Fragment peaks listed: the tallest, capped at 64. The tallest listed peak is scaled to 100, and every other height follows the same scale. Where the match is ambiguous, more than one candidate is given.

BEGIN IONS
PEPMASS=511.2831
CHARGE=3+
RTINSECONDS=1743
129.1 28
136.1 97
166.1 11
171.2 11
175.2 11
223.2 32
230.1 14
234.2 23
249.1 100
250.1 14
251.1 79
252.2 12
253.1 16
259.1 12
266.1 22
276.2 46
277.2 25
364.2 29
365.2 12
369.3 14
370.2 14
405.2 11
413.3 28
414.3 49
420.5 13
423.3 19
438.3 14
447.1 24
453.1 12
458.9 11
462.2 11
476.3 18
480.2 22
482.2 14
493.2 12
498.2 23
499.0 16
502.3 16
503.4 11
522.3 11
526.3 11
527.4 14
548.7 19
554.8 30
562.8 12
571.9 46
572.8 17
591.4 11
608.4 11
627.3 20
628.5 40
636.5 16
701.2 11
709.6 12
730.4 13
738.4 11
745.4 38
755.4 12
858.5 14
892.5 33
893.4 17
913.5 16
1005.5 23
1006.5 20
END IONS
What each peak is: 136.1 Y immonium; 249.1 a2; 276.2 y2; 413.3 y3; 526.3 y4; 527.4 b4; 571.9 y9²⁺; 627.3 y5; 628.5 y10²⁺; 738.4 y6-NH3; 755.4 y6; 892.5 y7; 893.4 y7 iso1; 1005.5 y8
Proposed peptide: LYLHLHQTLHKE
How sure: 99%
Other candidates: -
Theoretical neutral mass: 1530.8307 Da
Bonds covered: 9 of 11
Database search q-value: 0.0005
Taxon: Homo sapiens
Precursor neutral mass: 1530.827 Da
Termini: one end was not made by the enzyme

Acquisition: organism=Homo sapiens. Sample details: run type: fraction series; strain: HCCLM3; material: cultured cells; health: hepatocellular carcinoma; medium: DMEM with 10% fetal bovine serum; extract: whole-cell lysate tryptic peptides, high-pH reversed-phase fractionated; fraction: 6. Digested with trypsin. Measured on Q Exactive HF (HCD). Expect fragment mass errors of up to 0.5 m/z.